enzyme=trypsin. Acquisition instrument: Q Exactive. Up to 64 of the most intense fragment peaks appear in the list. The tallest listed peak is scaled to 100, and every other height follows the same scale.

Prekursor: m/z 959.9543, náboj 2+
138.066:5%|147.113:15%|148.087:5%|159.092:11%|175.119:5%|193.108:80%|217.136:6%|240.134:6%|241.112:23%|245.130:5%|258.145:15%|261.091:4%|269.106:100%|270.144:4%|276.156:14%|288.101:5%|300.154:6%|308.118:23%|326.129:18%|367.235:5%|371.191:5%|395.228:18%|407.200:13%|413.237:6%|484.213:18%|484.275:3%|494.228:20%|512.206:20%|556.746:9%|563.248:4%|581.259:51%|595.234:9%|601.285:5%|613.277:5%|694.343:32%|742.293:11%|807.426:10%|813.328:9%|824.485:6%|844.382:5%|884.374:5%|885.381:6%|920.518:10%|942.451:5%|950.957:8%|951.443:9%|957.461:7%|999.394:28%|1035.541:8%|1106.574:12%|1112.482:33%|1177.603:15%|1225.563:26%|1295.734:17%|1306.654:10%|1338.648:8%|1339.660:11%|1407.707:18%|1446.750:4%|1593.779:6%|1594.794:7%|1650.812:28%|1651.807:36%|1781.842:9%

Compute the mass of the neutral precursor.
M = (m/z − 1.00728) × 2 = 1917.894 Da.

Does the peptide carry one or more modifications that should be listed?
Yes, it is modified: oxidation on M15.

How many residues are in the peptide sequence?
The peptide has 17 residues.

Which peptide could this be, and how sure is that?
HMGWTEAADLIIASM[Oxidation]EK
Confidence in the match: 98%

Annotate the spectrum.
y1 at 147.113 | imm(W) at 159.092 | a2 at 241.112 | y2-H2O at 258.145 | b2 at 269.106 | y2 at 276.156 | internal ADL at 300.154 | b3-H2O at 308.118 | b3 at 326.129 | internal AADL at 371.191 | internal ADLI at 413.237 | a4 at 484.213 | b4 at 512.206 | b10^2+ at 556.746 | y5-H2O at 563.248 | y5 at 581.259 | b11^2+ at 613.277 | y6 at 694.343 | b6 at 742.293 | y7 at 807.426 | b7 at 813.328 | b8 at 884.374 | y8 at 920.518 | prec-H2O^2+ at 950.957 | prec-NH3^2+ at 951.443 | b9 at 999.394 | y9 at 1035.541 | y10 at 1106.574 | b10 at 1112.482 | y11 at 1177.603 | b11 at 1225.563 | y12 at 1306.654 | b12 at 1338.648 | b12 isotope at 1339.660 | y13 at 1407.707 | y14 at 1593.779 | y14 isotope at 1594.794 | y15 at 1650.812 | y15 isotope at 1651.807 | y16 at 1781.842

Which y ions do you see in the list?
y1, y2, y5, y6, y7, y8, y9, y10, y11, y12, y13, y14, y15 and y16.

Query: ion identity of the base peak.
You are looking at b2 at m/z 269.106, which corresponds to the first 2 residues (HM), charge 1+.